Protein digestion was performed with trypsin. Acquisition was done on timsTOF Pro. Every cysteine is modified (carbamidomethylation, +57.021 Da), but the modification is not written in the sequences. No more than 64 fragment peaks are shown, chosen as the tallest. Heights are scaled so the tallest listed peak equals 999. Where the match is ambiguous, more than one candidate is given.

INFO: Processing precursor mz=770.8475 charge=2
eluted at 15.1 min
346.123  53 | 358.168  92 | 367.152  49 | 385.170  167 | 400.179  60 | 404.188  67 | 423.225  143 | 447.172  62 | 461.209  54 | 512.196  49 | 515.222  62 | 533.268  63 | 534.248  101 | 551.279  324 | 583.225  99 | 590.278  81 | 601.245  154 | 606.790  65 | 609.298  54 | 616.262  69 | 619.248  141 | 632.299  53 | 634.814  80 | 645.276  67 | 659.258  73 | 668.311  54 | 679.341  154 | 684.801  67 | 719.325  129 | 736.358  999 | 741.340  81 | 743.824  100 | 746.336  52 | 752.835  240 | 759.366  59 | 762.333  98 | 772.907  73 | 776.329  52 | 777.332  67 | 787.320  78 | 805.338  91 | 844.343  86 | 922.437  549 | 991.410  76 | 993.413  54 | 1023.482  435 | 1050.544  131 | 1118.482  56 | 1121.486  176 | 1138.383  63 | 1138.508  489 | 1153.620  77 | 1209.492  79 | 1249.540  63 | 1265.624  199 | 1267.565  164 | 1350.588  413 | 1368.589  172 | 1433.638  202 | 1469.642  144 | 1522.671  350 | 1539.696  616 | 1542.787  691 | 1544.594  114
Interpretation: ATTEDTWGQQFEK, 99%
Modified residues: none; Calculated mass: 1539.6842 Da; Mass error: -2.4 ppm; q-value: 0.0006; Cleavage: one end was not made by the enzyme
Fragment matches:
736.36,y6
922.44,y7
1138.51,y9
1023.48,y8
1350.59,y11-H2O
551.28,y4
1121.49,y9-NH3
1368.59,y11
385.17,b4-H2O
1267.57,y10
679.34,y5
601.25,b6-H2O
1469.64,y12
423.23,y3
619.25,b6
719.33,y6-NH3
534.25,y4-NH3
762.33,prec-NH3++
805.34,b7
844.34,b8-H2O
787.32,b7-H2O
777.33,a7
684.80,y11++
404.19,internal-QQF
533.27,y4-H2O
1249.54,y10-H2O
447.17,internal-TTED
1118.48,b10
461.21,internal-GQQF
346.12,internal-TED